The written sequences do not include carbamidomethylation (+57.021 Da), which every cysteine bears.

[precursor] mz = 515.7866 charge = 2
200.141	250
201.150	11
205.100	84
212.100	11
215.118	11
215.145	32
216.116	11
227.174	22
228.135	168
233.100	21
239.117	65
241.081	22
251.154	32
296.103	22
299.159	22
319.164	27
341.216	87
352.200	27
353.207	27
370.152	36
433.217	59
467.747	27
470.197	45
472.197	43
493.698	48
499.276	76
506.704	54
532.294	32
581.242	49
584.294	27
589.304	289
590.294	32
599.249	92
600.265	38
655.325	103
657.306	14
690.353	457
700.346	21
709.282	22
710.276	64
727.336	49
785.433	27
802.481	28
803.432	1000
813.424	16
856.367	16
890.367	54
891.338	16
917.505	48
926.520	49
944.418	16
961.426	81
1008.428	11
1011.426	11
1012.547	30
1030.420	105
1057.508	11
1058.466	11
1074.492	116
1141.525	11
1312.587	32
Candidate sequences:
1. NILTGVNSGR, 0.99
Theoretical neutral mass: 1029.5567 Da
Precursor error: +1.9 ppm
Explained intensity: 56%
Bonds covered: 5 of 9
Taxon: Oncorhynchus mykiss
Observed mass: 1029.559 Da
Stretches of unproven order: N1-I2, N7-R10
Annotation: 433.217 is y4, 532.294 is y5 +V, 589.304 is y6 +G, 690.353 is y7 +T, 803.432 is y8 +L, 228.135 is b2 +NI, 341.216 is b3 +L, 215.118 is y2-NH3, 785.433 is y8-H2O, 200.141 is a2, 227.174 is internal IL

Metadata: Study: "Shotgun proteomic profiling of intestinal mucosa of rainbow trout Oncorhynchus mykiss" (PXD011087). Source organism: Oncorhynchus mykiss. Sample details: material: posterior intestinal mucosa; treatment: mock exposure (sterile tryptic soya broth); time: 3 days post exposure; extract: FASP tryptic digest. The protein sample was treated with trypsin for digestion. The measurements were made on TripleTOF 5600.